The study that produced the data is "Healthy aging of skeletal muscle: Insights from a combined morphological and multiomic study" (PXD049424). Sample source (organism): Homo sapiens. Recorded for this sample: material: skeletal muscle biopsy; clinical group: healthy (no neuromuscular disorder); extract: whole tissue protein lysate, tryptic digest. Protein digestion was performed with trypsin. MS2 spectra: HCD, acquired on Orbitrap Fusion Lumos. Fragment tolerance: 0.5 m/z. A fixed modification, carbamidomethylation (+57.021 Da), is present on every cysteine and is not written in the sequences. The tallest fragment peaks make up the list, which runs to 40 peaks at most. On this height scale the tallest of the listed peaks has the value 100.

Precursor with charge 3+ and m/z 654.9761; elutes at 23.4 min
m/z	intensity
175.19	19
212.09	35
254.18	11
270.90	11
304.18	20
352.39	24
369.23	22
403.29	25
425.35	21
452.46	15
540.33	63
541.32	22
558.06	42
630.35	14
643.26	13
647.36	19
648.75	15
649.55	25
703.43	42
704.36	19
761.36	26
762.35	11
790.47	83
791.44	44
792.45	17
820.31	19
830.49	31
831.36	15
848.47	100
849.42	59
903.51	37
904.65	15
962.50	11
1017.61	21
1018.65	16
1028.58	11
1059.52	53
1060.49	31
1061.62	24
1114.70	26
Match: RPDYDGGSPNLSYHVER at M+1 (85%)
Modifications: none; Explained intensity: 80%; Cleavages seen: 13 of 16; Organism: Homo sapiens; Order taken from the database: R1-P2, Y4-D5
Peak annotations:
175.19	19	y1
212.09	35	unknown
254.18	11	b2
270.90	11	y4^2+
304.18	20	y2
352.39	24	y5^2+
369.23	22	b3
403.29	25	y3
425.35	21	unknown
452.46	15	y7^2+
540.33	63	y4
541.32	22	y4 M+1
558.06	42	y9^2+
630.35	14	unknown
643.26	13	unknown
647.36	19	b5
648.75	15	precursor-H2O^3+
649.55	25	y12-H2O^2+
703.43	42	y5
704.36	19	unknown
761.36	26	b7
762.35	11	b7 M+1
790.47	83	y6
791.44	44	y6 M+1
792.45	17	unknown
820.31	19	unknown
830.49	31	unknown
831.36	15	unknown
848.47	100	b8
849.42	59	b8 M+1
903.51	37	y7
904.65	15	y7 M+1
962.50	11	unknown
1017.61	21	y8
1018.65	16	y8 M+1
1028.58	11	unknown
1059.52	53	b10
1060.49	31	b10 M+1
1061.62	24	unknown
1114.70	26	y9